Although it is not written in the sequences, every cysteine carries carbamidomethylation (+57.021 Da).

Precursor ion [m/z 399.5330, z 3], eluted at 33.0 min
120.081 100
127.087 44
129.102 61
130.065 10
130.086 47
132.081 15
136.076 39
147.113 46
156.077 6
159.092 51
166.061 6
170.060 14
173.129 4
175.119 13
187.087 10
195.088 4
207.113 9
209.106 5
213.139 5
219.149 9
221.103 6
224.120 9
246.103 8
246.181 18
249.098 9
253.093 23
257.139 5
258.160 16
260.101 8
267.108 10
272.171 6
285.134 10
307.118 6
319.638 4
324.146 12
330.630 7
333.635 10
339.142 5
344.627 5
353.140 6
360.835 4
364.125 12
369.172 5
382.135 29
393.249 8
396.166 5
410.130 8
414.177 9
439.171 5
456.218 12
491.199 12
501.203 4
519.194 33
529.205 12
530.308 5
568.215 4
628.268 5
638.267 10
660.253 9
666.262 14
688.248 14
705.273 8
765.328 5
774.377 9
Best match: VWHDEHFVK
Confidence: almost certain
PTMs: none | Molecular formula: C57H77N15O14 | Bonds covered: 6 of 8 | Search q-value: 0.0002 | Neutral mass: 1195.577 Da | Residues whose order the peaks leave open: V1-W2, D4-E5
Interpreted peaks: imm(F) (120.081); y1-H2O (129.102); y1-NH3 (130.086); y1 (147.113); imm(W) (159.092); y2 (246.181); a2 (258.160); int(HDE-H2O) (364.125); int(HDE) (382.135); y3 (393.249); int(EHF-H2O) (396.166); int(EHF) (414.177); int(WHD) (439.171); y7²⁺ (456.218); int(HDEH) (519.194); int(DEHF) (529.205); y4 (530.308); int(WHDE) (568.215); y6 (774.377)

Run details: Cleaved with trypsin. Note that the instrument was Q Exactive.